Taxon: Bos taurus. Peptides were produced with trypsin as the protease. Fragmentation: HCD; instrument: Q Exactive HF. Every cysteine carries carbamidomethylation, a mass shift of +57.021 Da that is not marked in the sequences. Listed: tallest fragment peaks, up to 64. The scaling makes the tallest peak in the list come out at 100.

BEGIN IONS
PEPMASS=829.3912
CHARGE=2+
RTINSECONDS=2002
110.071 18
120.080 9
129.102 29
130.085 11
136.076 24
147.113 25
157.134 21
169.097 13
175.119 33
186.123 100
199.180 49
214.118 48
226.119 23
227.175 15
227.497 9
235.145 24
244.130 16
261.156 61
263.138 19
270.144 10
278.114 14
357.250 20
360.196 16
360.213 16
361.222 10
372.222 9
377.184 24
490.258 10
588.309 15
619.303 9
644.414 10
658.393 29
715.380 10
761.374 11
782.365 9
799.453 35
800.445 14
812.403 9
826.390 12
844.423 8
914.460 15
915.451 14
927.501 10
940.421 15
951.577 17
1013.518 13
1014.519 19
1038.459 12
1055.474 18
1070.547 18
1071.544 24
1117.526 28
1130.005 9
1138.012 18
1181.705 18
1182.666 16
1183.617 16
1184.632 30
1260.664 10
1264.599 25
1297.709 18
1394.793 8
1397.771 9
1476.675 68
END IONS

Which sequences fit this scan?
LLDNFDGTYETQGGK
Conf.: near certain, 99%

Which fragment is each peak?
147.113 [y1], 261.156 [y3], 490.258 [y5], 619.303 [y6], 782.365 [y7], 940.421 [y9], 1055.474 [y10], 227.175 [b2], 129.102 [y1-H2O], 130.085 [y1-NH3], 186.123 [y2-H2O], 244.130 [y3-NH3], 199.180 [a2], 120.080 [imm. F], 136.076 [imm. Y]

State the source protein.
Ephrin type-A receptor 1 (EPHA1, A0A3Q1MJW2), residues 812 to 826.

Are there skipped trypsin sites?
No missed cleavages.

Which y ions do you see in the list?
y1, y3, y5, y6, y7, y9 and y10.